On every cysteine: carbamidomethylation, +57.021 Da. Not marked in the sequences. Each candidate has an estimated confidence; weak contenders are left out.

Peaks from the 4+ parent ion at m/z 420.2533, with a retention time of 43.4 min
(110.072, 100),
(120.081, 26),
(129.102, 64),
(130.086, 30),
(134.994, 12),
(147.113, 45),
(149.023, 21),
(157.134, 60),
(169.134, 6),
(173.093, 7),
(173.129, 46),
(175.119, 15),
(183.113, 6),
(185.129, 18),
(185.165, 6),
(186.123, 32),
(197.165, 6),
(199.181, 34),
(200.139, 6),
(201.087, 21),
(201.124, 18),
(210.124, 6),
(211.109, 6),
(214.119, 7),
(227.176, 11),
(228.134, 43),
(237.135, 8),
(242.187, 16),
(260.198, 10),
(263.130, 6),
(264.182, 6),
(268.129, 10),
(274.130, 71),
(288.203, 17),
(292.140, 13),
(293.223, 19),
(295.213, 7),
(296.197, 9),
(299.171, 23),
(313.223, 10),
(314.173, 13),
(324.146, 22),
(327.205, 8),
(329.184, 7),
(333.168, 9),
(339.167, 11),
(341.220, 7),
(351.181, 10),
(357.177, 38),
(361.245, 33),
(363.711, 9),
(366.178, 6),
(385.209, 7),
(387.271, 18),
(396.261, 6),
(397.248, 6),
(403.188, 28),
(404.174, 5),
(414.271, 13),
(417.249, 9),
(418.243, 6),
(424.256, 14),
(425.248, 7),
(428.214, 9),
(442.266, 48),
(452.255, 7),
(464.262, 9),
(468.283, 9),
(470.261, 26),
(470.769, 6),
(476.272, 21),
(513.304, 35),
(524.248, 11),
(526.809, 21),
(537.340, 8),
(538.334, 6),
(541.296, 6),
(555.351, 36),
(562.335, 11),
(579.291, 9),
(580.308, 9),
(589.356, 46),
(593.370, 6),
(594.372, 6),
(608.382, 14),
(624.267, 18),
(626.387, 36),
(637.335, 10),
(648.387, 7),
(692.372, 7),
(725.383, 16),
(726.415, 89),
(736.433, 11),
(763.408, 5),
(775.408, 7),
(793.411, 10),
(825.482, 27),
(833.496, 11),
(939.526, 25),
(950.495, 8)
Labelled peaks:
- y1+, 147.113
- y2+, 260.198
- y3+, 361.245
- y4+, 476.272
- y5+, 589.356
- y6+, 726.415
- y6++, 363.711
- y7+, 825.482
- y8+, 939.526
- y9++, 526.809
- b2+, 242.187
- b3+, 313.223
- b4+, 442.266
- b5+, 555.351
- b6+, 626.387
- y1-H2O+, 129.102
- y1-NH3+, 130.086
- b3-H2O+, 295.213
- b3-NH3+, 296.197
- b4-H2O+, 424.256
- b5-H2O+, 537.340
- b6-H2O+, 608.382
- b9-NH3++, 468.283
- a4+, 414.271
- AIN internal, 299.171
- AEI internal, 314.173
- INV internal, 327.205
- KAE internal, 329.184
- NVH internal, 351.181
- HLD internal, 366.178
- AEIA internal, 385.209
- INVH internal, 464.262
- imm(H), 110.072
Best match: LKAEIAINVHLDTLK - 0.99
Modified residues: none; Elemental formula: C76H132N20O22; Calculated monoisotopic mass: 1676.9825 Da; Backbone bonds with an ion: 13 of 14; Protein match: Cyclic nucleotide-gated channel alpha-3 (CNGA3, Q16281); Location: 464-478; Neutral mass: 1676.984 Da; Order taken from the database: L1-K2

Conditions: The biological material was derived from Homo sapiens. The protease here was trypsin. The technique used to fragment the peptides was HCD.